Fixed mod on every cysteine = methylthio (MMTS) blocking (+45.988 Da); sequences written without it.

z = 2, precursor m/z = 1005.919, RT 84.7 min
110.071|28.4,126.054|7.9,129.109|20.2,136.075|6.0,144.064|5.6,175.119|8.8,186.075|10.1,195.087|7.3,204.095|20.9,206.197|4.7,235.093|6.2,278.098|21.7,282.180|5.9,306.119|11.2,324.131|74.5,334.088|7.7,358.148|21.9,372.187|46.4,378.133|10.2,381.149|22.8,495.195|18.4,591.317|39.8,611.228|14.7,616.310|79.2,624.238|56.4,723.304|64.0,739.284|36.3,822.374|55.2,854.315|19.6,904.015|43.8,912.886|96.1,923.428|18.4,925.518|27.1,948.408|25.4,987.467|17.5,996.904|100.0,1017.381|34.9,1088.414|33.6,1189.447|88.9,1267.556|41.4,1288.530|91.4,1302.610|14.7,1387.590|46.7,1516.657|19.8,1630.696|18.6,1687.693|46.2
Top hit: DAHGNEVVTAYN(+0.98)QASECR
Confidence in the match: 95%
Could also be: DAHGNEVVTAYNQ(+0.98)ASECR - 5%
Elemental formula: C80H123N25O32S2; Calculated monoisotopic mass: 2009.8207 Da; Share of listed intensity explained: 70%; Cleavages seen: 15 of 17; Source protein: EGF-like domain-containing protein (HPBE_LOCUS12017, A0A183FUV5); Residues: 164-181; Species: Heligmosomoides polygyrus
Ion assignments, assuming the first:
m/z 110.071: imm. H
m/z 136.075: imm. Y
m/z 175.119: y1
m/z 195.087: internal HG
m/z 306.119: b3-H2O
m/z 324.131: b3
m/z 381.149: b4
m/z 495.195: b5
m/z 611.228: y5
m/z 624.238: b6
m/z 723.304: b7
m/z 739.284: y6
m/z 822.374: b8
m/z 854.315: y7
m/z 912.886: y16++
m/z 923.428: b9
m/z 948.408: y17++
m/z 996.904: p-H2O++
m/z 1017.381: y8
m/z 1088.414: y9
m/z 1189.447: y10
m/z 1288.530: y11
m/z 1387.590: y12
m/z 1516.657: y13
m/z 1630.696: y14
m/z 1687.693: b16

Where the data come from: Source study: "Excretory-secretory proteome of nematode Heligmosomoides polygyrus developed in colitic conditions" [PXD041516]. Organism of origin: Heligmosomoides polygyrus bakeri. Recorded for this sample: material: excretory-secretory products; time: L4 stage (6 days post infection). Enzyme: trypsin. Instrument for these spectra: LTQ Orbitrap Elite.